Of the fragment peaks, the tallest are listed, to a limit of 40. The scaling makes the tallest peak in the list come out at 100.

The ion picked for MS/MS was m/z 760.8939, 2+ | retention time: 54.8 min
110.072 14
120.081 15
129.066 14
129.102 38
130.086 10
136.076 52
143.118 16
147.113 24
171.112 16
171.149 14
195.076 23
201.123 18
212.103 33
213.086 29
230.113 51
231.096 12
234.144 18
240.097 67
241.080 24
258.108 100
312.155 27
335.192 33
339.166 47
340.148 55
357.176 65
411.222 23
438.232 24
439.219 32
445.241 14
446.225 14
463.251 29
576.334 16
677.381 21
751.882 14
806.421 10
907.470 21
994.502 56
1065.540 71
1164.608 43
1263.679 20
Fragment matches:
y1-H2O 129.102
y1-NH3 130.086
internal VA-CO 143.118
y1 147.113
internal VA 171.112
internal TE-H2O 213.086
a2 230.113
internal TE 231.096
y2 234.144
b2-H2O 240.097
b2-NH3 241.080
b2 258.108
y3 335.192
b3-H2O 339.166
b3-NH3 340.148
b3 357.176
b4-H2O 438.232
b4-NH3 439.219
y4-H2O 445.241
y4-NH3 446.225
y4 463.251
y5 576.334
y6 677.381
p-H2O²⁺ 751.882
y7 806.421
y8 907.470
y9 994.502
y10 1065.540
y11 1164.608
y12 1263.679
Best match: QEVVASTETLQTSK [high]
Modifications: none | Molecular formula: C63H109N17O26 | Precursor mass error: +0.2 ppm | Explained intensity: 81% | Backbone bonds with an ion: 12 of 13 | From protein: Si:dkeyp-113d7.4 protein (krt1-19e, Q1JQ08) | Precursor neutral mass: 1519.773 Da | Stretches of unproven order: Q1-E2

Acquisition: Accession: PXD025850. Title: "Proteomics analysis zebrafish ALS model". organism=Danio rerio. Sample conditions: material: whole larvae; time: 6 days post fertilization. Digestion: trypsin. Acquired on Q Exactive.